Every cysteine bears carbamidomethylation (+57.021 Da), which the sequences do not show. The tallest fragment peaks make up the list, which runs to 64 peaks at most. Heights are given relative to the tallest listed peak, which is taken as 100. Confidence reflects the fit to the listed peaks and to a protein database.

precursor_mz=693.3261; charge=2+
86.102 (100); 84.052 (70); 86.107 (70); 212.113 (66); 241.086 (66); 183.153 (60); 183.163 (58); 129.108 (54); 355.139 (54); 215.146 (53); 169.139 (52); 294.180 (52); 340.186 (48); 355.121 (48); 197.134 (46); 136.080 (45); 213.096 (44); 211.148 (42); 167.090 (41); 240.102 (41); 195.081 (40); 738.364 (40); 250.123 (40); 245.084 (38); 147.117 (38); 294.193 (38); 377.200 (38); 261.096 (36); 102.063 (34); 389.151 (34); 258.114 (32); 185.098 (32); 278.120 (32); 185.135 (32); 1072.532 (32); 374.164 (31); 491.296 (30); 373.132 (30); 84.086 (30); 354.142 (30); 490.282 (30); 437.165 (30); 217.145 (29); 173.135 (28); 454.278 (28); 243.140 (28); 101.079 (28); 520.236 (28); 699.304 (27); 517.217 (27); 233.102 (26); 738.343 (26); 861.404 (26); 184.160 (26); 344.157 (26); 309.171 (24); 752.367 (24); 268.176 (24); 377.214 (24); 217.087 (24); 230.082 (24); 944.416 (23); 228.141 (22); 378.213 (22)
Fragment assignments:
147.117 → y1
240.102 → b2-18
241.086 → b2-17
258.114 → b2
294.180 → y2
344.157 → a3
354.142 → b3-18
355.121 → b3-17
517.217 → b4-18
520.236 → y4-18
738.364 → y6
Leading candidate: QENYISIEDFK (90%)
Chemical formula: C62H92N14O22 | Error: -9.7 ppm | Intensity explained: 18% | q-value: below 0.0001 | Protein: Methionine--tRNA ligase (metG, Q9ZKG9) | Protein positions: 547-557 | Taxon: Helicobacter pylori | Measured neutral mass: 1384.638 Da

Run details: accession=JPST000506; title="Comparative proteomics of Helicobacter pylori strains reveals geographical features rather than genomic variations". Recorded for this sample: organism: Helicobacter pylori. Digest: trypsin.